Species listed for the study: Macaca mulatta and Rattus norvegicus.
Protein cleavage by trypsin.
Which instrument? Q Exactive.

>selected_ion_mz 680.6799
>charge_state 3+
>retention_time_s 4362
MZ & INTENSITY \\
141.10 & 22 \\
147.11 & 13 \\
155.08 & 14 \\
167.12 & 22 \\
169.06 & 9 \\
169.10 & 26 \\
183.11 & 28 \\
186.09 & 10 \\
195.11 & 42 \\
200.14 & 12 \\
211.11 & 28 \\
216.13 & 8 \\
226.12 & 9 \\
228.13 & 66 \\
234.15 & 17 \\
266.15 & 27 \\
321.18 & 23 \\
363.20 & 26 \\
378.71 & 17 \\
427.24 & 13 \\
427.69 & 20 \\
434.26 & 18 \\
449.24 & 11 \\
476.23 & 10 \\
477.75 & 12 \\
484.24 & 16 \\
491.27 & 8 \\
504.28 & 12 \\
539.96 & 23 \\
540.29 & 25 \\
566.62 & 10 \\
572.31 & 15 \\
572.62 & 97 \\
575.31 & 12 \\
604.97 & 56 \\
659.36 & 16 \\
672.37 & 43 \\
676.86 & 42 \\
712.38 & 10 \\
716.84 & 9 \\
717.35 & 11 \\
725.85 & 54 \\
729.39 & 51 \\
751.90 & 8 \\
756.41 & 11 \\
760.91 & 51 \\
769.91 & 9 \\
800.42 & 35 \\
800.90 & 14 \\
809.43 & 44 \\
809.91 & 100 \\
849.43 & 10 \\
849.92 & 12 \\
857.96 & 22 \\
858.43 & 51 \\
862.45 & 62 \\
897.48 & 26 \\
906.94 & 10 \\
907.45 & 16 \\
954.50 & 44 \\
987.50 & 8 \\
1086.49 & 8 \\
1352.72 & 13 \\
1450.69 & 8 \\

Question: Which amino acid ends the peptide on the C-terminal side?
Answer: It is lysine (K).

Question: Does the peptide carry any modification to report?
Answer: Yes, list phosphorylation on S11.

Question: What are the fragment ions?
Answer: 147.11 [y1 +K], 234.15 [y2 +S], 321.18 [y3 +S], 434.26 [y4 +L], 862.45 [y8], 1450.69 [y13], 725.85 [y13++], 809.91 [y15++ +PA], 858.43 [y16++ +P], 572.62 [y16+++], 906.94 [y17++ +P], 604.97 [y17+++], 228.13 [b2 +LN], 216.13 [y2-H2O], 1352.72 [y13-H3PO4], 676.86 [y13-H3PO4++], 716.84 [y13-H2O++], 712.38 [y14-H3PO4++], 760.91 [y15-H3PO4++], 809.43 [y16-H3PO4++], 857.96 [y17-H3PO4++], 211.11 [b2-NH3], 572.31 [b6-H2O], 200.14 [a2], 141.10 [internal PA-CO], 167.12 [internal PP-CO], 169.10 [internal PA], 195.11 [internal PP], 266.15 [internal PPA], 363.20 [internal PPPA], 717.35 [y13-H2O++ isotope], 907.45 [y17++ isotope]

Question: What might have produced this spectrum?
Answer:
* LNPPPAPPARS[Phospho]PTTELSSK - 95%